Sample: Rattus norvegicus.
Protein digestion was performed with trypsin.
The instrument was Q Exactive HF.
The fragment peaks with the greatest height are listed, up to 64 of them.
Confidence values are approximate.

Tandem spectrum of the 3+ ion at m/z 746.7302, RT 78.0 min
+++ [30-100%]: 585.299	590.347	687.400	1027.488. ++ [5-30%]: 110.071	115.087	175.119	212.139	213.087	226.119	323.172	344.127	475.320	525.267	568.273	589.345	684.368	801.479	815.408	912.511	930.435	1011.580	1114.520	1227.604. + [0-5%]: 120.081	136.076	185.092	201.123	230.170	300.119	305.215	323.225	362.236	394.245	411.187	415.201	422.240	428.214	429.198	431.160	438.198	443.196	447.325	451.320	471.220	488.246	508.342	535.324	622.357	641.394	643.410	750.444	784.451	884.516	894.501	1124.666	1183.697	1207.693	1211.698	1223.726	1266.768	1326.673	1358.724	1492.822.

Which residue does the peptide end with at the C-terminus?
The residue is arginine (R).

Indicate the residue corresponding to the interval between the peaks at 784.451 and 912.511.
The peaks are 128.060 apart, matching glutamine (Q) with residue mass 128.059.

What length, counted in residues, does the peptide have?
18 amino acid residues.

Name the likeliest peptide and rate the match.
- [+304.2071]-GIDPPQVLSPDMVPPSER (confident, 99%)

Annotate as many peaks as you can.
590.35 = b3, 585.30 = y5, 1027.49 = y9, 687.40 = b4, 912.51 = b6, 1114.52 = y10, 323.17 = int PPQ, 815.41 = y7, 1011.58 = b7, 568.27 = y5-NH3, 1227.60 = y11, 475.32 = b2, 213.09 = int DP, 226.12 = int PQ, 344.13 = int PDM, 684.37 = y6, 930.44 = y8, 175.12 = y1, 422.24 = int PPQV, 488.25 = y4, 784.45 = b5, 300.12 = int SPD, 362.24 = b1, 1326.67 = y12, 884.52 = a6, 185.09 = int SP, 447.33 = a2, 443.20 = int PDMV, 622.36 = int PPQVLS, 305.22 = whole tag, 894.50 = b6-H2O, 431.16 = int SPDM, 1211.70 = b9, 201.12 = int LS, 1183.70 = a9, 535.32 = int PPQVL, 1124.67 = b8, 411.19 = int PPSE, 438.20 = int DPPQ, 471.22 = y4-NH3

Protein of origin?
Epidermal growth factor receptor substrate 15-like 1 (Eps15l1, A0A8I6A726), residues 347 to 364.

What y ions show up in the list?
y1, y4, y5, y6, y7, y8, y9, y10, y11 and y12.